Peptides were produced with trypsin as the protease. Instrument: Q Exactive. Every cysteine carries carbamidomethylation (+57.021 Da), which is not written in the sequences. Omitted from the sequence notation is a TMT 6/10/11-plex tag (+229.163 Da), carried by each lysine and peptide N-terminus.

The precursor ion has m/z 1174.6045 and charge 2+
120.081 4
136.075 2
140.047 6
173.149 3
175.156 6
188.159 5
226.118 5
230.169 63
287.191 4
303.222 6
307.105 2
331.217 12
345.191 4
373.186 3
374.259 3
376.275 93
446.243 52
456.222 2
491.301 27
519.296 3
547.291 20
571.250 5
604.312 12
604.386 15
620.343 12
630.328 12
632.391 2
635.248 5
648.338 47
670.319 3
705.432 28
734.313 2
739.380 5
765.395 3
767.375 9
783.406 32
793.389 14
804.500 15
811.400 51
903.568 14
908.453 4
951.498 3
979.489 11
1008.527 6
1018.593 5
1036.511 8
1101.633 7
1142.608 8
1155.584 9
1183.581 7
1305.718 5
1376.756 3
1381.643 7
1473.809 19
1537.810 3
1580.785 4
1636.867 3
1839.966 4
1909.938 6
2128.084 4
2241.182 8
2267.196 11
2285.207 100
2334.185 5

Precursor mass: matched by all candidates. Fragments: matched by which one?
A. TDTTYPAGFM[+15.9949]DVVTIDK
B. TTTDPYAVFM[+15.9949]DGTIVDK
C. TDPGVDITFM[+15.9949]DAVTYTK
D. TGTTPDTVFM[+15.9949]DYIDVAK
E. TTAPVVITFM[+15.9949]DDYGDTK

Selected: A, TDTTYPAGFM[+15.9949]DVVTIDK.

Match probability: 99%
Peak labels:
120.081 → Imm-F
136.075 → Imm-Y
226.118 → int(PAG)
230.169 → whole tag
303.222 → a1
331.217 → b1
373.186 → int(PAGF)
376.275 → y1
446.243 → b2
491.301 → y2
519.296 → a3
547.291 → b3
604.386 → y3
620.343 → a4
630.328 → b4-H2O
635.248 → int(PAGFM[+15.9949]D)
648.338 → b4
705.432 → y4
783.406 → a5
793.389 → b5-H2O
804.500 → y5
811.400 → b5
903.568 → y6
908.453 → b6
951.498 → a7
979.489 → b7
1018.593 → y7
1036.511 → b8
1101.633 → y8-CH4SO
1142.608 → precursor-CH4SO 2+
1155.584 → a9
1183.581 → b9
1305.718 → y10-CH4SO
1376.756 → y11-CH4SO
1381.643 → b11-CH4SO
1473.809 → y12-CH4SO
1537.810 → y12
1636.867 → y13-CH4SO